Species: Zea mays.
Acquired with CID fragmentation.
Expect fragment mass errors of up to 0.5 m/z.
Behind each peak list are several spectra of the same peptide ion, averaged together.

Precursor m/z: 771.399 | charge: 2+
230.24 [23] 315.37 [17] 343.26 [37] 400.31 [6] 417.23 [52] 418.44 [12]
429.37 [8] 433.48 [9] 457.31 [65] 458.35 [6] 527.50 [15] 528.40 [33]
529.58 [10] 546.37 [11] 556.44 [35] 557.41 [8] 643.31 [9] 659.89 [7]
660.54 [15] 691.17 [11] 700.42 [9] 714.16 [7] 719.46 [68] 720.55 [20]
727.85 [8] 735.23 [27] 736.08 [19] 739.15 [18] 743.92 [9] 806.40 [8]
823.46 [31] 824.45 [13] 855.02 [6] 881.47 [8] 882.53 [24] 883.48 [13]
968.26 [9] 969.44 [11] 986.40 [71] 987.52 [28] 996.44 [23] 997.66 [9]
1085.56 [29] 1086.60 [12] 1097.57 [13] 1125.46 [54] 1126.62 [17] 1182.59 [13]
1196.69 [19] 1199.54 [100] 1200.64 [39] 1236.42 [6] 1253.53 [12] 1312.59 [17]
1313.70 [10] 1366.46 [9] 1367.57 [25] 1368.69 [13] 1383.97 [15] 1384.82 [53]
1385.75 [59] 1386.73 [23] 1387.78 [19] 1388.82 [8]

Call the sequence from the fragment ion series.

The precursor ion (m/z 771.399, charge 2+) has a neutral mass of 1540.783 Da.

y series, reading in from the C-terminus, initial value water plus a proton (19.018):
y 417.23: +398.21 = a gap that this step does not resolve
y 546.37: +129.14 = E
y 823.46: +277.09 = perhaps N + Y (order unknown)
y 986.40: +162.94 = Y
y 1085.56: +99.16 = V
y 1199.54: +113.98 = N
Final y -> MH+: 342.25 = L/I with the terminal +229.16

Take a proton (1.007) as the start and read the b series from the N-terminus:
b1 343.26: +342.25 = L/I with the terminal +229.16
b2 457.31: +114.05 = N
b3 556.44: +99.13 = V
b4 719.46: +163.02 = Y
b5 882.53: +163.07 = Y
b6 996.44: +113.91 = N
b7 1125.46: +129.02 = E
b8 1196.69: +71.23 = A
b9 1253.53: +56.84 = G
b 1367.57: +114.04 = a gap consistent with N, or G + G
Step from the final b ion to the whole peptide (MH+ - H2O): 156.21 = R

These singly charged ions give only part of the sequence: (tmt)-LNVYYNEAG[114.04 Da]R. Each L may be isoleucine.

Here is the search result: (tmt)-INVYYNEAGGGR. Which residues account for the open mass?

GG accounts for the 114.04 gap (calc. 114.043).
The peptide's calculated mass is 1540.784 Da.

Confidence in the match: 99%
Marked peaks: y5 (417.23), y6 (546.37), y8 (823.46), y9 (986.40), y10 (1085.56), y11 (1199.54), b1 (343.26), b2 (457.31), b3 (556.44), b4 (719.46), b5 (882.53), b6 (996.44), b7 (1125.46), b8 (1196.69), b9 (1253.53), b11 (1367.57), y5-17 (400.31), y7-17 (643.31), y8-17 (806.40), y9-17 (969.44), a1 (315.37), a2 (429.37), a3 (528.40), a7 (1097.57), b2 M+1 (458.35), b3 M+1 (557.41), b4 M+1 (720.55), y8 M+1 (824.45), b5 M+1 (883.48), y9 M+1 (987.52), y10 M+1 (1086.60), b7 M+1 (1126.62), y11 M+1 (1200.64), b11 M+1 (1368.69)